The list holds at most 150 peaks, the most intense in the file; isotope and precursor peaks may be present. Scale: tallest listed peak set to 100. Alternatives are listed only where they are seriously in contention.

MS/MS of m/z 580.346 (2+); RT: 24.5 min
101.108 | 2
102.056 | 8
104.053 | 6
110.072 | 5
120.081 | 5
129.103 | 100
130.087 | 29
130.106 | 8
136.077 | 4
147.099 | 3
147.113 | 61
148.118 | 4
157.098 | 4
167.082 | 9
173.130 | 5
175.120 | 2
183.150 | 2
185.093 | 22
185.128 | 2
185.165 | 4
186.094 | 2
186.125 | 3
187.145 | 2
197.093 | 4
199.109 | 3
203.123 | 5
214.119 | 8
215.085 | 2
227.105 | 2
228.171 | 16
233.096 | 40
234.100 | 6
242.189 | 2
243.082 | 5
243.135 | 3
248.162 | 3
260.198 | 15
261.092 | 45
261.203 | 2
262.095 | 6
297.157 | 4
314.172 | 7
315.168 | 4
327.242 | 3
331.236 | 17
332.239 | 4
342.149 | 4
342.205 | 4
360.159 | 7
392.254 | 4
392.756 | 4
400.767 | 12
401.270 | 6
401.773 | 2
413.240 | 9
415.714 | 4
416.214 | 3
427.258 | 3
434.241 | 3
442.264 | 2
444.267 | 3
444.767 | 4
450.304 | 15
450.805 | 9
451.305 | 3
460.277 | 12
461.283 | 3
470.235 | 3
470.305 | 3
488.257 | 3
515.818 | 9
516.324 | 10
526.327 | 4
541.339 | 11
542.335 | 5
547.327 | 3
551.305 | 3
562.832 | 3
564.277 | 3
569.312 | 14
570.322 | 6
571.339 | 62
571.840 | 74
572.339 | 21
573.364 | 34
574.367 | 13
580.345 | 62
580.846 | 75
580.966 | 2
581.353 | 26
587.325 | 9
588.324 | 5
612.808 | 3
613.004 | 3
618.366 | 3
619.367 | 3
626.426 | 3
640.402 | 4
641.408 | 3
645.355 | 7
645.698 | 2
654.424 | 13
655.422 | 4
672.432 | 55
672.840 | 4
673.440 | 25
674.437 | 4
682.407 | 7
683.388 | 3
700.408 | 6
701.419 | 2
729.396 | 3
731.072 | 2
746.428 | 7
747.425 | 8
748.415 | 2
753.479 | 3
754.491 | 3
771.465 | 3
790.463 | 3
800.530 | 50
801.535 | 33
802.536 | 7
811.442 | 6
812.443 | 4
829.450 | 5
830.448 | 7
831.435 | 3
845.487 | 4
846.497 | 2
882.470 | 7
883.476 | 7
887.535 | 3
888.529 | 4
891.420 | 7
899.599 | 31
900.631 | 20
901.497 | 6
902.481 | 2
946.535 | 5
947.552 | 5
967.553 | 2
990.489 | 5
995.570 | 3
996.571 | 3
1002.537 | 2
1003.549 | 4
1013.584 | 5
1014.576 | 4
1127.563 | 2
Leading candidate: EMVKVLEALK
Match probability: 0.99
Molecular formula: C52H94N12O15S
Monoisotopic mass: 1158.6682 Da
Intensity explained: 77%
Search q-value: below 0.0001
Protein match: Large ribosomal subunit protein uL4 (rplD, A0A8S0WEH9)
Location: 138-147
Annotated peaks:
101.108,imm. K
102.056,a1
104.053,imm. M
129.103,y1-H2O
130.087,y1-NH3
130.106,y1-H2O isotope
147.113,y1
148.118,y1 isotope
185.128,internal AL
228.171,internal VK
233.096,a2
234.100,a2 isotope
242.189,y2-H2O
243.082,b2-H2O
243.135,internal LE
260.198,y2
261.092,b2
261.203,y2 isotope
262.095,b2 isotope
314.172,internal LEA
327.242,internal VKV
331.236,y3
332.239,y3 isotope
342.149,b3-H2O
342.205,internal VLE
360.159,b3
392.254,y7-NH3++
400.767,y7++
401.270,y7++ isotope
401.773,y7++ 2nd isotope
413.240,internal VLEA
427.258,internal LEAL
442.264,y4-H2O
450.304,y8++
450.805,y8++ isotope
451.305,y8++ 2nd isotope
460.277,y4
461.283,y4 isotope
488.257,b4
515.818,y9++
516.324,y9++ isotope
569.312,b5-H2O
571.339,precursor-H2O++
571.840,precursor-H2O++ isotope
572.339,precursor-H2O++ 2nd isotope
573.364,y5
574.367,y5 isotope
580.345,precursor++
580.846,precursor++ isotope
581.353,precursor++ 2nd isotope
587.325,b5
588.324,b5 isotope
654.424,y6-H2O
672.432,y6
673.440,y6 isotope
682.407,b6-H2O
683.388,b6-NH3
700.408,b6
800.530,y7
801.535,y7 isotope
802.536,y7 2nd isotope
811.442,b7-H2O
812.443,b7-H2O isotope
829.450,b7
882.470,b8-H2O
883.476,b8-H2O isotope
899.599,y8
995.570,b9-H2O
996.571,b9-H2O isotope
1013.584,b9
Probably co-isolated: VNTVQALWTK, 2+, precursor 580.33. Ions: b2 214.119, y2 248.162, b3 315.168, y3 434.241, y4 547.327, y5 618.366, y7 845.487, y8 946.535

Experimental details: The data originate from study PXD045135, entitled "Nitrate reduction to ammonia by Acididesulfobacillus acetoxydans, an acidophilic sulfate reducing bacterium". Taxonomy: Acididesulfobacillus acetoxydans. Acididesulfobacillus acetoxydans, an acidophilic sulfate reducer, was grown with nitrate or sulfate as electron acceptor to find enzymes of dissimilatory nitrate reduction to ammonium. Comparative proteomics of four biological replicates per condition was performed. Recorded for this sample: strain: DSM 29876; material: cells; medium: anoxic basal medium with glycerol and yeast extract; time: mid-exponential phase; treatment: nitrate as electron acceptor (20 mM nitrate). Digested with trypsin. The spectra come from Orbitrap Exploris 480, and fragmentation was by HCD.